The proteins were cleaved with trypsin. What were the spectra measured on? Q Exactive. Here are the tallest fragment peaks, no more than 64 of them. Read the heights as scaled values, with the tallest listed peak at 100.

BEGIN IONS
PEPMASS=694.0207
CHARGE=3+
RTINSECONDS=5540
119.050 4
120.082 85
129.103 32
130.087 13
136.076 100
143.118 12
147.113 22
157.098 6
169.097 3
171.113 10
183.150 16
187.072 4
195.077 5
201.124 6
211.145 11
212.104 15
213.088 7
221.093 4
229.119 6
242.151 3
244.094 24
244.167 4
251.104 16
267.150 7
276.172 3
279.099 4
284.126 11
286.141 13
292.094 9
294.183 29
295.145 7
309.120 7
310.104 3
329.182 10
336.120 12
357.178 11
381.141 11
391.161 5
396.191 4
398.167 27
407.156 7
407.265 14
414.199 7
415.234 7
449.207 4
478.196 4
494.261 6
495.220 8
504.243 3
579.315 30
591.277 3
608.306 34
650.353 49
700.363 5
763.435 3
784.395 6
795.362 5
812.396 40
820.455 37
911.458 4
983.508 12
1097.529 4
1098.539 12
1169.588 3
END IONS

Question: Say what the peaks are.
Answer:
147.113 → y1 +K
294.183 → y2 +F
407.265 → y3 +L
579.315 → y5 +GD
650.353 → y6 +A
763.435 → y7 +I
820.455 → y8 +G
983.508 → y9 +Y
1098.539 → y10 +D
1169.588 → y11 +A
212.104 → b2 +NP
398.167 → b4 +DA
495.220 → b5 +P
608.306 → b6 +I
812.396 → b8 +FG
911.458 → b9 +V
1097.529 → b11 +AD
129.103 → y1-H2O
130.087 → y1-NH3
276.172 → y2-H2O
195.077 → b2-NH3
309.120 → b3-H2O
310.104 → b3-NH3
381.141 → b4-NH3
478.196 → b5-NH3
591.277 → b6-NH3
795.362 → b8-NH3
784.395 → a8
143.118 → VA-CO internal
157.098 → GV internal
169.097 → AP internal
171.113 → VA internal
183.150 → PI-CO internal
187.072 → DA internal
201.124 → DL-CO internal
211.145 → PI internal
213.088 → PD internal
221.093 → YG internal
229.119 → DL internal
242.151 → GIA internal
244.094 → AGD internal
251.104 → DY-CO internal
279.099 → DY internal
284.126 → PDA internal
286.141 → VAD internal
336.120 → DYG internal
357.178 → IAGD internal
407.156 → ADYG internal
415.234 → PIFG internal
449.207 → VADY internal
494.261 → PDAPI internal
120.082 → imm F
136.076 → imm Y

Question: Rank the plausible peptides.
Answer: NPDAPIFGVADYGIAGDLFK [0.99]